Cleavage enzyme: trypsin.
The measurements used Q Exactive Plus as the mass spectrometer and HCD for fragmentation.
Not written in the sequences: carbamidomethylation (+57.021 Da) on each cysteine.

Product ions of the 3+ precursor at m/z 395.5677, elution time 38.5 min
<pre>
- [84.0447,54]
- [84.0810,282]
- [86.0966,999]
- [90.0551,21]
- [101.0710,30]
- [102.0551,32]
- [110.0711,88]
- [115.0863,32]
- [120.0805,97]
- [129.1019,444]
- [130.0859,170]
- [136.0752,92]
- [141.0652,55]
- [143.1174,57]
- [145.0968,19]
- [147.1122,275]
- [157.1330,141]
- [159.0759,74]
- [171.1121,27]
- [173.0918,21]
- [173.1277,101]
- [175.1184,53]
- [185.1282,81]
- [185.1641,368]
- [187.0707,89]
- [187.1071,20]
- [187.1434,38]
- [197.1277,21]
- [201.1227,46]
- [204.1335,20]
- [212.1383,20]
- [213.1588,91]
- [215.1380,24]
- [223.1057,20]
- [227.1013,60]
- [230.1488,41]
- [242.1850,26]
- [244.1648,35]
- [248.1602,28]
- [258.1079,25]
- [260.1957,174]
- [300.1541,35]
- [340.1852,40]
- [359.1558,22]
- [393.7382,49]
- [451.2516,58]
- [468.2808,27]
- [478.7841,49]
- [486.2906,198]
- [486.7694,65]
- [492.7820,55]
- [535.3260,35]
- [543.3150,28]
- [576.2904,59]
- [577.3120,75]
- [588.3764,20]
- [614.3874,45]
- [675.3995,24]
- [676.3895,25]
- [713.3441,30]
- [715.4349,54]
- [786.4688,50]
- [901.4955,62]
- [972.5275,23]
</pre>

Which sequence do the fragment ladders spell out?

For the precursor at m/z 395.5677 in charge state 3+, the neutral mass is 1183.681 Da.

y ions read from the C-terminal end; the starting point is water plus a proton (19.018):
y1 147.1122: +128.0944 = K
y2 260.1957: +113.0835 = L/I
y4 486.2906: +226.0949 = a gap that fits E + P (order open)
y5 614.3874: +128.0968 = K
y6 715.4349: +101.0475 = T
y7 786.4688: +71.0339 = A
y8 901.4955: +115.0267 = a gap consistent with D
y9 972.5275: +71.0320 = A
MH+ exceeds the last y ion by 212.16, corresponding to a gap that fits L/I + V (order open)

These singly charged ions give only part of the sequence: [212.16 Da]A[115.0267 Da]ATK[226.0949 Da]LK. Read L as L or I.

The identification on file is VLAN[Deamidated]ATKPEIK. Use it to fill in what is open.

212.16: VL, 212.152 by calculation
115.0267: N[Deamidated], 115.027 by calculation
226.0949: PE, 226.095 by calculation
The whole peptide comes to 1183.681 Da, against 1183.681 measured.

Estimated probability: 0.99
Assigned peaks: 86.0966 (imm(L/I)) | 129.1019 (y1-H2O) | 185.1641 (a2) | 84.0810 (imm(K-NH3)) | 147.1122 (y1) | 486.2906 (y4) | 260.1957 (y2) | 130.0859 (y1-NH3) | 157.1330 (LA-CO internal) | 213.1588 (b2) | 187.0707 (AN[Deamidated] internal) | 185.1282 (LA internal) | 159.0759 (AN[Deamidated]-CO internal) | 486.7694 (y9^2) | 901.4955 (y8) | 227.1013 (PE internal) | 451.2516 (y8^2) | 84.0447 (imm(E-H2O)) | 715.4349 (y6) | 786.4688 (y7) | 393.7382 (y7^2) | 614.3874 (y5) | 230.1488 (TK internal) | 340.1852 (PEI internal) | 300.1541 (LAN[Deamidated] internal) | 102.0551 (imm(E)) | 543.3150 (y10^2) | 468.2808 (y4-H2O) | 242.1850 (y2-H2O) | 258.1079 (AN[Deamidated]A internal) | 972.5275 (y9) | 359.1558 (AN[Deamidated]AT internal) | 173.0918 (AT internal) | 212.1383 (TK-H2O internal) | 145.0968 (AT-CO internal)